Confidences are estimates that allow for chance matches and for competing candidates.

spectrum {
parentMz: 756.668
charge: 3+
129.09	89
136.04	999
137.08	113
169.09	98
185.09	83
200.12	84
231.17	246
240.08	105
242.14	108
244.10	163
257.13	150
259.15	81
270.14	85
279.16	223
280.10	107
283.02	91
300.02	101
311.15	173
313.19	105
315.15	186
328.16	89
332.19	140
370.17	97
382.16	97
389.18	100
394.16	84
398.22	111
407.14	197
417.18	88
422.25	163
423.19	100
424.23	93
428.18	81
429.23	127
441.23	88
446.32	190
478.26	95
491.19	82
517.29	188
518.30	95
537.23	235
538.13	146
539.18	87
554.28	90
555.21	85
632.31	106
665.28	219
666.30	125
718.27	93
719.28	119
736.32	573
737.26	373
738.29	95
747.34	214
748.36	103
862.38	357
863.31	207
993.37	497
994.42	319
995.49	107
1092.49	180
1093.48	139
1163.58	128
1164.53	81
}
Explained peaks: 129.09 y1-H2O, 136.04 imm(Y), 200.12 y2-H2O, 231.17 a2, 242.14 b2-NH3, 259.15 b2, 315.15 y3-NH3, 332.19 y3, 394.16 a3, 422.25 b3, 429.23 y4-NH3, 446.32 y4, 517.29 y5, 537.23 b4, 632.31 y6, 665.28 b5, 666.30 b5 iso1, 718.27 b6-H2O, 719.28 b6-NH3, 736.32 b6, 747.34 y7, 748.36 y7 iso1, 862.38 y8, 863.31 y8 iso1, 993.37 y9, 994.42 y9 iso1, 1092.49 y10, 1093.48 y10 iso1, 1163.58 y11, 1164.53 y11 iso1
Peptide matches:
  [-17.0265]-QFYDQALQQAVMDDDANNAK (secure)
Formula: C96H142N26O36S; Organism: Mus musculus; Residues the ladder does not order: Q1-F2, L7-Q9, N18-K20

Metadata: The sample was prepared from Mus musculus. MS used: Orbitrap Fusion Lumos. The fragment scans are low resolution (about ±0.5 m/z).